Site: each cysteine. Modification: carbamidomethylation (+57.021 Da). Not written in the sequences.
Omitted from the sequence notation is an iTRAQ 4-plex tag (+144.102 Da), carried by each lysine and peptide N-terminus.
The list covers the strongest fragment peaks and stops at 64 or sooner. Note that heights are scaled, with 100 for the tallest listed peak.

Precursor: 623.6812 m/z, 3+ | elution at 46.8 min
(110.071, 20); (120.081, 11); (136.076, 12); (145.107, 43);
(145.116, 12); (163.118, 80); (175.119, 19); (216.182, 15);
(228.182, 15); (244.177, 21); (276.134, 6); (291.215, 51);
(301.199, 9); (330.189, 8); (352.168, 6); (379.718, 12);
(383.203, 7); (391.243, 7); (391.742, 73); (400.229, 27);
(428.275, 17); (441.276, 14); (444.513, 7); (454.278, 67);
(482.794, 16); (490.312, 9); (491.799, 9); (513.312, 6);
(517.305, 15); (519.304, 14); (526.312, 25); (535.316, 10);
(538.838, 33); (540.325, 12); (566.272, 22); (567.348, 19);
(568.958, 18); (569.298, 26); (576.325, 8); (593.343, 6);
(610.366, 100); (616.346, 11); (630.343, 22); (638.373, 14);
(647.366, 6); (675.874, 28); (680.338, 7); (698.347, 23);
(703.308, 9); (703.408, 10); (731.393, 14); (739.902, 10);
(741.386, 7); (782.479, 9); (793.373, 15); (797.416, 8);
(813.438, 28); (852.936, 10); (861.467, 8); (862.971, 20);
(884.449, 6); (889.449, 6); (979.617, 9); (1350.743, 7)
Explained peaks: [(175.119, "y1 +R"), (400.229, "y4 +PAG"), (513.312, "y5 +L"), (610.366, "y6 +P"), (979.617, "y8 +PK"), (490.312, "y8^2"), (538.838, "y9^2 +P"), (567.348, "y10^2 +G"), (647.366, "y11^2 +C"), (1350.743, "y12 +G"), (675.874, "y12^2"), (739.902, "y13^2 +Q"), (813.438, "y14^2 +F"), (244.177, "b1 +V"), (391.243, "b2 +F"), (519.304, "b3 +Q"), (576.325, "b4 +G"), (793.373, "b6 +CG"), (630.343, "b9^2 +PPK"), (383.203, "y4-NH3"), (593.343, "y6-NH3"), (731.393, "y13-NH3^2"), (216.182, "a1"), (120.081, "imm. F"), (145.107, "whole tag")]
What it could be:
1. VFQGCGPPKPLPAGR, 99%
Modifications: only the fixed ones
Formula: C79[13C]6H137N23[15N]2O20S
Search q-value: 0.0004
From protein: Glypican-4 (GPC4, O75487)

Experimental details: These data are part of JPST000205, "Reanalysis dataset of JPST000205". In terms of species, the sample is from Homo sapiens. The proteins were cleaved with trypsin. The instrument in this experiment was LTQ Orbitrap Velos.